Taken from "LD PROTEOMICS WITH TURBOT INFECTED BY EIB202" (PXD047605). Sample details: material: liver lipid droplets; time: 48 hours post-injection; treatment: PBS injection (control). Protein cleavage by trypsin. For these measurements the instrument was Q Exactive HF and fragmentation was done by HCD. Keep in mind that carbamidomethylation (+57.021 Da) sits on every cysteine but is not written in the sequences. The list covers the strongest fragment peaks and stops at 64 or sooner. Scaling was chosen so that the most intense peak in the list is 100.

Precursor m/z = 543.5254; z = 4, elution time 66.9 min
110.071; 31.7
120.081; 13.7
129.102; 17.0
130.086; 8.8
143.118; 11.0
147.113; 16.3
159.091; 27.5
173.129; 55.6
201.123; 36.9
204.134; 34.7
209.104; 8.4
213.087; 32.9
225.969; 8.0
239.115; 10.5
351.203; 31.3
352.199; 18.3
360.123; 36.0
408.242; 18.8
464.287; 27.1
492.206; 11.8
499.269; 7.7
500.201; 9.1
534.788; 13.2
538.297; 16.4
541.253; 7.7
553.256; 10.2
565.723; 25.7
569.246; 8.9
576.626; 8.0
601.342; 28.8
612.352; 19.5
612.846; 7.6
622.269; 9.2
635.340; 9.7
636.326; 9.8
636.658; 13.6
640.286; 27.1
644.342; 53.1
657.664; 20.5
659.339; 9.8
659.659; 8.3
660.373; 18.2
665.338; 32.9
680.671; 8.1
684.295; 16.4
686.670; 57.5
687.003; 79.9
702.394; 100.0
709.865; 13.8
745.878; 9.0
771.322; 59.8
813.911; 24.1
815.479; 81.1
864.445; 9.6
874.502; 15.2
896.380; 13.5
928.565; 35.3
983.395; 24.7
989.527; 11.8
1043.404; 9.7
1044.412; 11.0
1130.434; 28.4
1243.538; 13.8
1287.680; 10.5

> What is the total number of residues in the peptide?
Number of residues: 19.

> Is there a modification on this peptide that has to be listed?
Yes, it is modified: oxidation on M11.

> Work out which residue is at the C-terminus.
K, lysine.

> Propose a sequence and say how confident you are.
- ISGWTHAMPDM[+15.9949]IITHLFGK (confidence 0.99)

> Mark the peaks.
{"110.071": "Imm-H", "120.081": "Imm-F", "129.102": "y1-H2O+", "130.086": "y1-NH3+", "147.113": "y1+", "159.091": "Imm-W", "173.129": "a2+", "201.123": "b2+", "204.134": "y2+", "209.104": "internal HA", "213.087": "internal PD", "239.115": "internal TH", "351.203": "y3+", "352.199": "internal ITH", "360.123": "internal PDM[+15.9949]", "408.242": "y7++", "464.287": "y4+", "499.269": "internal THLF", "538.297": "y9++", "576.626": "y15+++", "601.342": "y5+", "622.269": "b11++", "635.340": "y11-H2O++", "644.342": "y11++", "657.664": "y17+++", "686.670": "y18+++", "687.003": "y18+++ M+1", "702.394": "y6+", "709.865": "y12++", "813.911": "y14++", "815.479": "y7+", "928.565": "y8+", "1287.680": "y11+"}

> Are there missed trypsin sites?
No, none.

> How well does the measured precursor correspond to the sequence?
The theoretical value, m/z 543.5249, yields a relative error of +1.0 ppm.

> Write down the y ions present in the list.
y1, y2, y3, y4, y5, y6, y7, y8, y9, y11, y12, y14, y15, y17 and y18.